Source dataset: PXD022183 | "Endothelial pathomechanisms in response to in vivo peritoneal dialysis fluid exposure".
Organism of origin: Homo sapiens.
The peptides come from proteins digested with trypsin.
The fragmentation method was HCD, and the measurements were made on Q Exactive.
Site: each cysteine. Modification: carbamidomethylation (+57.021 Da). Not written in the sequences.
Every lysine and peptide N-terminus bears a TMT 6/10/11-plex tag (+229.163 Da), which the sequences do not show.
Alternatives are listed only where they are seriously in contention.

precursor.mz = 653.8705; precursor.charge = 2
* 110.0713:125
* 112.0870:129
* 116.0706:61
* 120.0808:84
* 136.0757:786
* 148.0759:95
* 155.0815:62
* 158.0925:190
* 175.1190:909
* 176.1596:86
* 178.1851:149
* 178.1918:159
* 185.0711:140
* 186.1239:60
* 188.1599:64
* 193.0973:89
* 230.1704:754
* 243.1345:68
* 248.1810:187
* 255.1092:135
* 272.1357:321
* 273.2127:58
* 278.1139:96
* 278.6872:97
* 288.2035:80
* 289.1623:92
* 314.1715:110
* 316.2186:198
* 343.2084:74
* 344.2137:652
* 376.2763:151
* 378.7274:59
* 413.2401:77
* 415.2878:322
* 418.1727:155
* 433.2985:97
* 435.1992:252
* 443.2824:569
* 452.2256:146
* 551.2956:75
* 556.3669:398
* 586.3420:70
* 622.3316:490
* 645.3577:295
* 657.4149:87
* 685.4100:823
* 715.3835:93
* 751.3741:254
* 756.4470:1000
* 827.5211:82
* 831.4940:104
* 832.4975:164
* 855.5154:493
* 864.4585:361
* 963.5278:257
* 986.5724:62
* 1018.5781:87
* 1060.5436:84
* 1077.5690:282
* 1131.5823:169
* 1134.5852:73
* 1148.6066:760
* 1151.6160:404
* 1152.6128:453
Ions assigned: y1 +R (175.1190); y2 +N (289.1623); y3 +Y (452.2256); y4 +V (551.2956); y5 +A (622.3316); y6 +E (751.3741); y7 +I (864.4585); y8 +V (963.5278); b1 +N (344.2137); b2 +V (443.2824); b3 +I (556.3669); b4 +E (685.4100); b5 +A (756.4470); b6 +V (855.5154); b7 +Y (1018.5781); y1-NH3 (158.0925); y2-NH3 (272.1357); y3-NH3 (435.1992); a1 (316.2186); a2 (415.2878); a4 (657.4149); a6 (827.5211); parent-NH3++ (645.3577); int(IE) (243.1345); int(YN) (278.1139); int(IEA) (314.1715); int(VIEA) (413.2401); R-NH3 immonium (112.0870); Y immonium (136.0757); intact tag (230.1704)
Likeliest peptide: NVIEAVYNR
Est. probability: 99%
Monoisotopic mass: 1305.7244 Da
Precursor mass error: +1.6 ppm
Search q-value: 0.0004
Protein match: Protein phosphatase 1A (PPM1A, P35813)
Residues: 356-364
Organism: Homo sapiens
Measured neutral mass: 1305.726 Da